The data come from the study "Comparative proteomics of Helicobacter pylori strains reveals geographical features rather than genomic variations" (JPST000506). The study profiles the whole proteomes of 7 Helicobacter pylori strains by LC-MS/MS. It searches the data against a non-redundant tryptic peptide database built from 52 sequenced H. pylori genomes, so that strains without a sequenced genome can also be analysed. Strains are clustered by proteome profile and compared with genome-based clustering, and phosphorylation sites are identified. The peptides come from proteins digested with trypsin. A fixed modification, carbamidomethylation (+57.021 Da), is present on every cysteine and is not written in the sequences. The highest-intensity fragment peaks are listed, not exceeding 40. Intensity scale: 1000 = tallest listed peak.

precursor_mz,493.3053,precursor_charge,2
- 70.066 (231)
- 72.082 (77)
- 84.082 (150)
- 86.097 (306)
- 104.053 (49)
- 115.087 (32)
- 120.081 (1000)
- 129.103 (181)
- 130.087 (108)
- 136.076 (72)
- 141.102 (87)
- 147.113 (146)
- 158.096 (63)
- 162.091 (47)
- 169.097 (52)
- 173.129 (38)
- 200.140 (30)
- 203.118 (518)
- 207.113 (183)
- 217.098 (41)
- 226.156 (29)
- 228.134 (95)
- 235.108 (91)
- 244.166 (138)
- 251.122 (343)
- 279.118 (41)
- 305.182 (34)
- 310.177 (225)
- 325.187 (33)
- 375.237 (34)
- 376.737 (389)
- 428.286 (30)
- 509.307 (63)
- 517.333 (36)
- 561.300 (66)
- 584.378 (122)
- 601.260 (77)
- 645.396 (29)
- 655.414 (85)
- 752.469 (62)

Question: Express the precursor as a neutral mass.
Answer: It comes to 984.596 Da, via (m/z − 1.00728) × 2.

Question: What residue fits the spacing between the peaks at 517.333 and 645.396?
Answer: The residue mass of glutamine (Q) is 128.059, which matches the gap of 128.063.

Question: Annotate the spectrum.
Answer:
  72.082 V immonium
  84.082 K-NH3 immonium
  86.097 L/I immonium
  129.103 y1-H2O
  130.087 y1-NH3
  147.113 y1
  200.140 a2
  228.134 b2
  305.182 y3
  517.333 y5
  645.396 y6

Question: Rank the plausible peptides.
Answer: LNIQVISAK, 0.99
Probably co-isolated: FSPAGVLAPK, 2+, precursor 493.79. Ions: b2 235.108, y2 244.166, y4 428.286, y6 584.378, y7 655.414, y8 752.469